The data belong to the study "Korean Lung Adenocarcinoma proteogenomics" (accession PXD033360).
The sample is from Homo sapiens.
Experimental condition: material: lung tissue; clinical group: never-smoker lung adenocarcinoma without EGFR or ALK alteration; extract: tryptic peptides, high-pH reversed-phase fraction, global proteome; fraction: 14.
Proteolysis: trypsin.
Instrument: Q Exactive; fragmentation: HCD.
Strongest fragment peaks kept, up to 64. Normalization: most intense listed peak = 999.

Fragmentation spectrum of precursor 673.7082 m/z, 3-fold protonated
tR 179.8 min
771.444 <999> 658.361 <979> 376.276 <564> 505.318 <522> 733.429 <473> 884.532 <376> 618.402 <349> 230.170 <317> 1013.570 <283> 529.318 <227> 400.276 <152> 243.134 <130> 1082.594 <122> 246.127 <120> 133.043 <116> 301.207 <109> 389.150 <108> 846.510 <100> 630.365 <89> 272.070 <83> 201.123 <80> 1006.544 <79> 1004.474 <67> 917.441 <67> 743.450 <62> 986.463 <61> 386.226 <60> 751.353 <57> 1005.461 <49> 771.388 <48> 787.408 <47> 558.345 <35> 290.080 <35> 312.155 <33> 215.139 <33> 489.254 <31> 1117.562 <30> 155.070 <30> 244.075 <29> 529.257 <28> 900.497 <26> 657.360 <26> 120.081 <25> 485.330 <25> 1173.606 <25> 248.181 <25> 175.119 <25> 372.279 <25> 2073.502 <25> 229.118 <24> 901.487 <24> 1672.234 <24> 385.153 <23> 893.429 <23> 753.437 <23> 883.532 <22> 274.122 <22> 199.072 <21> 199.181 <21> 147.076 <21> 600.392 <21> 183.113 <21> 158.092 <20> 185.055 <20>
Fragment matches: 376.276: y1 +K(+229.16), 505.318: y2 +E, 618.402: y3 +L, 733.429: y4 +D, 846.510: y5 +L, 1006.544: y6 +C(+57.02), 301.207: b1 +(+229.16)-A, 400.276: b2 +V, 529.318: b3 +E, 658.361: b4 +E, 771.444: b5 +L, 884.532: b6 +L, 1013.570: b7 +E, 1173.606: b8 +C(+57.02), 600.392: y3-H2O, 753.437: b5-H2O, 372.279: a2, 630.365: a4, 743.450: a5, 201.123: internal VE-CO, 215.139: internal EL-CO, 229.118: internal VE, 243.134: internal EL, 246.127: internal C(+57.02)L-CO, 272.070: internal EC(+57.02)-H2O, 274.122: internal C(+57.02)L, 290.080: internal EC(+57.02), 389.150: internal C(+57.02)LD, 133.043: imm(C(cam)), 230.170: cleaved tag
Assignment: (+229.16)-AVEELLEC(+57.02)LDLEK(+229.16) (prob. 99%)
Formula: C83[13C]8H153N17[15N]2O29S
Mass error: +0.8 ppm
Share of listed intensity explained: 84%
Cleavages seen: 12 of 12
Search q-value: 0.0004
Protein: Unconventional myosin-XVIIIa (MYO18A, Q92614)
Residues: 1148-1160
Protein's organism: Homo sapiens